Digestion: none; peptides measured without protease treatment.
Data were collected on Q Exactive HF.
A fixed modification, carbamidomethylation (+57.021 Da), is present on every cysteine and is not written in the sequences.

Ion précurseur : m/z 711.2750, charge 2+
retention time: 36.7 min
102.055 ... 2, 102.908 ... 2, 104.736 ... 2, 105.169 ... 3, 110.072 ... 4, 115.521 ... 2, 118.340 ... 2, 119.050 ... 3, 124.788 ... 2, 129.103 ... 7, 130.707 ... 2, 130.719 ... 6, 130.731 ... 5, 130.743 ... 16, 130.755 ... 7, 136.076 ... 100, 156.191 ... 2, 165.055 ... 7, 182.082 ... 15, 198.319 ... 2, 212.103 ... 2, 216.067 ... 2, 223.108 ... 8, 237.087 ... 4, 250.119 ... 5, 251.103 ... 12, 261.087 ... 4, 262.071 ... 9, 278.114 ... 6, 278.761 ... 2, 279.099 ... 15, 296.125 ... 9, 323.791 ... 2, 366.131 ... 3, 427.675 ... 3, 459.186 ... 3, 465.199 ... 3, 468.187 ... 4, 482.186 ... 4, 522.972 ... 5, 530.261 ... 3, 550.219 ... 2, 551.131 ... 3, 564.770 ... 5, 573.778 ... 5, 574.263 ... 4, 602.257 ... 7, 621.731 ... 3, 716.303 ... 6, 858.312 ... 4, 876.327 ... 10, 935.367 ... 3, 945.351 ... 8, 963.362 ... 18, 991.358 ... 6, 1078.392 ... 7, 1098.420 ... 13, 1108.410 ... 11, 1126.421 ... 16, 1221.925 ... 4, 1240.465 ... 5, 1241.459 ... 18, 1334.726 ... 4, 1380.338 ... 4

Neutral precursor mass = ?
1420.535 Da, calculated as (m/z − 1.00728) × 2.

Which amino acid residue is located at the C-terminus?
Tyrosine (Y).

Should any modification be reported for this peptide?
No modification to report.

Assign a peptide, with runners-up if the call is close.
YSDVHNCSYNY, 99%

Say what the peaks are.
136.076 (Imm-Y), 1241.459 (y10-NH3), 963.362 (b8), 1126.421 (b9), 182.082 (y1), 279.099 (y2-NH3), 251.103 (b2), 1108.410 (b9-H2O), 876.327 (b7), 296.125 (y2), 223.108 (a2), 945.351 (b8-H2O), 602.257 (b5), 716.303 (b6), 278.114 (y2-H2O), 1240.465 (b10), 858.312 (b7-H2O), 110.072 (Imm-H), 574.263 (a5), 482.186 (b8++), 935.367 (a8), 366.131 (b3), 459.186 (y3), 465.199 (b4)

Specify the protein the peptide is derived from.
AN1-type zinc finger protein 6 (ZFAND6, Q6FIF0), residues 175 to 185.